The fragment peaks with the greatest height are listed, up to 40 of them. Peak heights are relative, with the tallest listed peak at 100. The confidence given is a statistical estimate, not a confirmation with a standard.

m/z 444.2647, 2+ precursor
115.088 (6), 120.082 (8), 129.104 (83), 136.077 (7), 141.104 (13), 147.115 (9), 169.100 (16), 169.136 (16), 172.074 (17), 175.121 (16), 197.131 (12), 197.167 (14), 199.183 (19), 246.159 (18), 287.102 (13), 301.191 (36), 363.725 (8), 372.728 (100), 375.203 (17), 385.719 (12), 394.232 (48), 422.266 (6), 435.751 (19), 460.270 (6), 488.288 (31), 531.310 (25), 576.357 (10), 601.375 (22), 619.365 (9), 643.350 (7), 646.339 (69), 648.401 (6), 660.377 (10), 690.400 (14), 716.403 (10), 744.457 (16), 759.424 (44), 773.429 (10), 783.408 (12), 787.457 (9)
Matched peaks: 175.121: y1+ | 460.270: y3+ | 531.310: y4+ | 646.339: y5+ | 759.424: y6+ | 435.751: prec-NH3++
First choice: KIDAWVR [confident]
Elemental formula: C41H66N12O10; Bond coverage: 5 of 6; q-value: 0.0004; Observed mass: 886.515 Da
Apparently also in the isolation window: NGDILEAR, 2+, precursor 444.24. Ions: 172.074: b2+ | 246.159: y2+ | 287.102: b3+ | 375.203: y3+ | 488.288: y4+ | 601.375: y5+ | 716.403: y6+ | 773.429: y7+

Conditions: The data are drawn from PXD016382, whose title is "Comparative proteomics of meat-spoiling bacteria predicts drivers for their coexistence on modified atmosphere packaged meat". Digestion of the proteins employed trypsin. Instrument = Q Exactive HF-X; fragmentation = HCD.